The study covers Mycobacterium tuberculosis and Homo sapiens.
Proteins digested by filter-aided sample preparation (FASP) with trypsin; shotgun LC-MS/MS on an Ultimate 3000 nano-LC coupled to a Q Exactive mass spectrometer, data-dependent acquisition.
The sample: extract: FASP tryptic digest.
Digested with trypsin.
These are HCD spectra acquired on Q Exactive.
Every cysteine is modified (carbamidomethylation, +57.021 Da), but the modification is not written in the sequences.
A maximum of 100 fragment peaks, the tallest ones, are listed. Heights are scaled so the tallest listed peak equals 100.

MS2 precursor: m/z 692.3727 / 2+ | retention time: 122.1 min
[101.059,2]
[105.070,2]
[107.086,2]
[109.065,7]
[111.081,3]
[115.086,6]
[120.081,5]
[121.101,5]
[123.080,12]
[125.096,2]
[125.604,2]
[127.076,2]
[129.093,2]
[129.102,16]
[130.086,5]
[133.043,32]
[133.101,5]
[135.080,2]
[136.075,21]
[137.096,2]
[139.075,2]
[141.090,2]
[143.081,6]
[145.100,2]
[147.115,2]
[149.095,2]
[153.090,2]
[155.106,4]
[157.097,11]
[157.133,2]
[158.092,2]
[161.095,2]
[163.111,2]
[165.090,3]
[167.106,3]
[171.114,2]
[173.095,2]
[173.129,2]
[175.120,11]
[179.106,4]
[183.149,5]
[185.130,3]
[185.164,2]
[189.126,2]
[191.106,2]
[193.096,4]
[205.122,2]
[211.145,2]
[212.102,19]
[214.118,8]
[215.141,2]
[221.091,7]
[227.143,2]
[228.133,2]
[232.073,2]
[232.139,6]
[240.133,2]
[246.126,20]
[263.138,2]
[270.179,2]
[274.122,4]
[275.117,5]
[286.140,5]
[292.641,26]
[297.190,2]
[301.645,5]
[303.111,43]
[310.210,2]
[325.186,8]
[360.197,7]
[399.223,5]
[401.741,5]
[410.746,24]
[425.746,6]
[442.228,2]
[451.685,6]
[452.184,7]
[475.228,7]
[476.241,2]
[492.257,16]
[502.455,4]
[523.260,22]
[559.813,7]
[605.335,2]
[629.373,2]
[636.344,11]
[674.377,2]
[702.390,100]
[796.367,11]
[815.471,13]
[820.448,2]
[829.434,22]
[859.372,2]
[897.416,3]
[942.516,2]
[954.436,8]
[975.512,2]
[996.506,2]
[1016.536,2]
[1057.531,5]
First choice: (carb)-IGLDLPALNMQR, tentative
Measured neutral mass: 1382.731 Da
Fragment assignments: 829.434 (y7); 129.102 (a1); 175.120 (y1); 157.097 (b1); 214.118 (b2); 942.516 (y8); 442.228 (b4); 158.092 (y1-NH3)